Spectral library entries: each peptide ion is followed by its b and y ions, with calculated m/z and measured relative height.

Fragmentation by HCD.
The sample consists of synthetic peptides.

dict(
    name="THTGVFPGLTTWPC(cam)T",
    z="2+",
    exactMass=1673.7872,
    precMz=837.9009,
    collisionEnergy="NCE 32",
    data=[(120.066, 1, "y1"), (239.114, 8, "b2"), (280.096, 22, "y2"), (340.162, 3, "b3"), (377.149, 100, "y3"), (397.183, 3, "b4"), (399.201, 1, "b8^2+"), (455.743, 1, "b9^2+"), (496.251, 11, "b5"), (506.267, 1, "b10^2+"), (563.228, 8, "y4"), (643.320, 20, "b6"), (740.373, 1, "b7"), (797.394, 5, "b8"), (910.478, 8, "b9"), (1011.526, 4, "b10"), (1032.482, 2, "y9"), (1112.573, 6, "b11"), (1298.653, 13, "b12")]
)

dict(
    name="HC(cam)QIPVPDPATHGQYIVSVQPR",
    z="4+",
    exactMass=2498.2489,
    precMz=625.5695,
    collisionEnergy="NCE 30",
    data=[(175.119, 7, "y1"), (270.123, 17, "b4^2+"), (272.172, 6, "y2"), (298.097, 5, "b2"), (318.650, 31, "b5^2+"), (343.203, 4, "y6^2+"), (368.184, 3, "b6^2+"), (400.230, 9, "y3"), (426.155, 16, "b3"), (499.299, 6, "y4"), (539.240, 100, "b4"), (586.331, 25, "y5"), (588.972, 15, "y16^3+"), (636.292, 4, "b5"), (642.346, 8, "y11^2+"), (677.322, 3, "b12^2+"), (685.399, 22, "y6"), (692.870, 4, "y12^2+"), (735.361, 34, "b6"), (776.915, 87, "y14^2+"), (832.413, 5, "b7"), (834.429, 8, "y15^2+"), (851.394, 9, "b15^2+"), (882.955, 75, "y16^2+"), (932.489, 5, "y17^2+"), (961.547, 5, "y8"), (1146.627, 7, "y10")]
)

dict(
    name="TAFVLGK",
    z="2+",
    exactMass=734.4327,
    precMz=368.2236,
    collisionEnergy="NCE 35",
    data=[(147.113, 21, "y1"), (173.092, 39, "b2"), (204.134, 82, "y2"), (282.181, 2, "y5^2+"), (317.218, 100, "y3"), (320.160, 5, "b3"), (416.287, 30, "y4"), (563.355, 40, "y5"), (634.392, 13, "y6")]
)

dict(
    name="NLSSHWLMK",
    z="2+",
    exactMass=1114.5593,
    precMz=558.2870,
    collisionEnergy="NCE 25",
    data=[(147.113, 40, "y1"), (228.134, 40, "b2"), (278.153, 13, "y2"), (315.166, 3, "b3"), (391.237, 4, "y3"), (444.723, 20, "y7^2+"), (501.265, 19, "y8^2+"), (539.257, 3, "b5"), (577.317, 8, "y4"), (714.376, 8, "y5"), (725.337, 4, "b6"), (801.408, 18, "y6"), (838.421, 12, "b7"), (888.440, 100, "y7"), (969.461, 13, "b8"), (1001.524, 3, "y8")]
)

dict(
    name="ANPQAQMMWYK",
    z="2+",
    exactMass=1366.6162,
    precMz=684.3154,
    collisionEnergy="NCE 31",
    data=[(147.113, 16, "y1"), (186.087, 15, "b2"), (283.140, 2, "b3"), (310.176, 23, "y2"), (482.236, 2, "b5"), (496.255, 22, "y3"), (591.775, 100, "y9^2+"), (627.296, 13, "y4"), (758.336, 17, "y5"), (886.395, 18, "y6"), (957.432, 62, "y7"), (1085.491, 19, "y8"), (1182.543, 29, "y9")]
)